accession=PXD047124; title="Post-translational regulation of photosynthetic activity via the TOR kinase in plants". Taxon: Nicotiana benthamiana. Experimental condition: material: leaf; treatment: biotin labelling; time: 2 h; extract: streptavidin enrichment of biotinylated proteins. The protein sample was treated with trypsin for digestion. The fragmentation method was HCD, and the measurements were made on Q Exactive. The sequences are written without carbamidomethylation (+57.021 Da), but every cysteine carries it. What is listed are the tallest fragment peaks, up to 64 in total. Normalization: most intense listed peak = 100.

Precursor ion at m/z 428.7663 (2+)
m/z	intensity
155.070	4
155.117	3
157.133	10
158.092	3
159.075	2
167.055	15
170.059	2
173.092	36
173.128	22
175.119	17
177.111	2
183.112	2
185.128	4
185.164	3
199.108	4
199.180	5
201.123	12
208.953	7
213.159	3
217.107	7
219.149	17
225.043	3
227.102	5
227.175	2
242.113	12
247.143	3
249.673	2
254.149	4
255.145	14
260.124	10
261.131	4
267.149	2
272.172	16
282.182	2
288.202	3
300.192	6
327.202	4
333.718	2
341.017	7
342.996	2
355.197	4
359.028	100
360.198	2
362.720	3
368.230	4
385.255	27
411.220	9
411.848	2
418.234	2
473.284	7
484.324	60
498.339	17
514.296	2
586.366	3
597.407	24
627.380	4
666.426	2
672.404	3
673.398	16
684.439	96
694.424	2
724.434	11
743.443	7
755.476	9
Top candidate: TASLVLPR
P(correct): 0.99
PTMs: none | Chemical formula: C38H69N11O11 | Monoisotopic mass: 855.5178 Da | Error: +0.3 ppm | Explained intensity: 56% | Cleavages seen: 7 of 7 | Order not fixed by the main ion series: none
Peak identities:
155.070	4	?
155.117	3	?
157.133	10	?
158.092	3	y(1)-NH3
159.075	2	internal AS
167.055	15	?
170.059	2	?
173.092	36	b(2)
173.128	22	internal SL-CO
175.119	17	y(1)
177.111	2	?
183.112	2	internal SL-H2O
185.128	4	?
185.164	3	internal LV-CO
199.108	4	?
199.180	5	?
201.123	12	internal SL
208.953	7	?
213.159	3	internal LV
217.107	7	?
219.149	17	?
225.043	3	?
227.102	5	?
227.175	2	?
242.113	12	b(3)-H2O
247.143	3	?
249.673	2	?
254.149	4	?
255.145	14	y(2)-NH3
260.124	10	b(3)
261.131	4	?
267.149	2	?
272.172	16	y(2)
282.182	2	internal SLV-H2O
288.202	3	?
300.192	6	internal SLV
327.202	4	?
333.718	2	y(6)-H2O²⁺
341.017	7	?
342.996	2	?
355.197	4	b(4)-H2O
359.028	100	?
360.198	2	?
362.720	3	?
368.230	4	y(3)-NH3
385.255	27	y(3)
411.220	9	?
411.848	2	?
418.234	2	?
473.284	7	?
484.324	60	y(4)
498.339	17	?
514.296	2	?
586.366	3	?
597.407	24	y(5)
627.380	4	?
666.426	2	y(6)-H2O
672.404	3	?
673.398	16	?
684.439	96	y(6)
694.424	2	?
724.434	11	?
743.443	7	?
755.476	9	y(7)